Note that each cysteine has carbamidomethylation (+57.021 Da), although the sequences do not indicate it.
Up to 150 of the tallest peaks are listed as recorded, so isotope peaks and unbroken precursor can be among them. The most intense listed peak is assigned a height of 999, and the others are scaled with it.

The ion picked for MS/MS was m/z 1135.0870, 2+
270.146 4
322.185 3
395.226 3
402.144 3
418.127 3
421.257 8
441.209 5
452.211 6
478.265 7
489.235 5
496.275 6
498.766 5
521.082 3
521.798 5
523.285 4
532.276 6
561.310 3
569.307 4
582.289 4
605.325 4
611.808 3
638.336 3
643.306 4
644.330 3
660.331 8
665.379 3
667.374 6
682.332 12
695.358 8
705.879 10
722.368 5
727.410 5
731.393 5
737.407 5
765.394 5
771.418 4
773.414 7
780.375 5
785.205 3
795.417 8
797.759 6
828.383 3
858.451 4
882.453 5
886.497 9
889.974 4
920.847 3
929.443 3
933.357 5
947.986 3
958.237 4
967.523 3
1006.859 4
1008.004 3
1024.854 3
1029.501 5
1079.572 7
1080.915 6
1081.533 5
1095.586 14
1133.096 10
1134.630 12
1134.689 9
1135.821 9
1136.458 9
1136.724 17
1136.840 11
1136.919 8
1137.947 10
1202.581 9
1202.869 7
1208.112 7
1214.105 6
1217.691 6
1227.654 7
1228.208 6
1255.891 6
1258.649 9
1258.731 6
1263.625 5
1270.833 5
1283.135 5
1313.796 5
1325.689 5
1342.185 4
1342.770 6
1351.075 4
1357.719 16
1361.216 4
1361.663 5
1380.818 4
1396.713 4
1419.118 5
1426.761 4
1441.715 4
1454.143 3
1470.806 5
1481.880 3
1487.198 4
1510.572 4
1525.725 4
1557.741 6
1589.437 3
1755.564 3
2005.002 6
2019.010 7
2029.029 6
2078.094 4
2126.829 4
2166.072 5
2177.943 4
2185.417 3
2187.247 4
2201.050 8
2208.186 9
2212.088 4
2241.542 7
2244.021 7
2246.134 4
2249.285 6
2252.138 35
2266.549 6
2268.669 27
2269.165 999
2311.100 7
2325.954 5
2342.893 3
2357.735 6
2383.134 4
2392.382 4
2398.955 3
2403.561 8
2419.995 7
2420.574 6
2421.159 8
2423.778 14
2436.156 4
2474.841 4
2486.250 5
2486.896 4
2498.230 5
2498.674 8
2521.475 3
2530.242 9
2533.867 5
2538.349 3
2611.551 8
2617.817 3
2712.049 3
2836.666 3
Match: LHAVCTLSQMLEILQQQEK (confidence 60%); else none of these (confidence 40%)
What each peak is:
322.185: b3
421.257: b4
532.276: y4
643.306: y5-NH3
660.331: y5
682.332: b6
773.414: y6
795.417: b7
882.453: b8
886.497: y7
2019.010: y17
2269.165: precursor

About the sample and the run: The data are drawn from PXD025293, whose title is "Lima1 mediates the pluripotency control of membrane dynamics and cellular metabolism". Sample species: Mus musculus. Sample details: treatment: proximity-dependent biotinylation of Lima1 interactors; extract: anti-biotin antibody enrichment of biotinylated peptides. Proteins were digested with trypsin. Spectra from timsTOF Pro. Note that fragments of known charge are reported as if singly charged.